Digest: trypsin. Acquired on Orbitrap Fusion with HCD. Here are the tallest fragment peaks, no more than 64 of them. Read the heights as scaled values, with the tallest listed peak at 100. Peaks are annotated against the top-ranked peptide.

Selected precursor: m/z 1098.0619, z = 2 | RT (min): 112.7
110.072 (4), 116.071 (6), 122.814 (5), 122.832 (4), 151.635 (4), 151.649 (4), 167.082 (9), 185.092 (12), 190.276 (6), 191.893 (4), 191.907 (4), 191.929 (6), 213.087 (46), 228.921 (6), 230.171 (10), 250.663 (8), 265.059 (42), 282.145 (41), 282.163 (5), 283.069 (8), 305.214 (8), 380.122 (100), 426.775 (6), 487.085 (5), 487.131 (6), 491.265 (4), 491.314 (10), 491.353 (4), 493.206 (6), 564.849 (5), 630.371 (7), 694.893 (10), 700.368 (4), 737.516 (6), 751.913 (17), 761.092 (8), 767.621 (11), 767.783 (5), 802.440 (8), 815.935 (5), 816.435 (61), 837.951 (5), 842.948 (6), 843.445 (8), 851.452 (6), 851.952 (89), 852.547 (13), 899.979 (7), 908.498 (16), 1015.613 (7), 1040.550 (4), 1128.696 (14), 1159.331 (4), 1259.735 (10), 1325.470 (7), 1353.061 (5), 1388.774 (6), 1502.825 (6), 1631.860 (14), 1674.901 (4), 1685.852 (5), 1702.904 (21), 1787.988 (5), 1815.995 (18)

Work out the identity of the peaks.
116.071  y1
185.092  y2-H3PO4
265.059  y2-H2O
282.145  y3-H3PO4
283.069  y2
305.214  tag ion
380.122  y3
493.206  y4
694.893  b6^2+
737.516  b1
751.913  b7^2+
816.435  b8^2+
842.948  b9-H2O^2+
843.445  b9-NH3^2+
851.952  b9^2+
852.547  b2
899.979  b10-NH3^2+
908.498  b10^2+
1015.613  b3
1128.696  b4
1259.735  b5
1388.774  b6
1502.825  b7
1631.860  b8
1674.901  a9
1685.852  b9-NH3
1702.904  b9
1787.988  a10
1815.995  b10

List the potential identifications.
(+304.21)-K(+304.21)DYLMENEALPS(+79.97)P, probability 90%

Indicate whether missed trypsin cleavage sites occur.
Cleavage did not occur after K1; the total is 1.

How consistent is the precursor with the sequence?
That is an error of +9.8 ppm, since the calculated m/z is 1098.0512.

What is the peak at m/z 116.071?
The ion at m/z 116.071 is y1, corresponding to the last residue (P), charge 1+.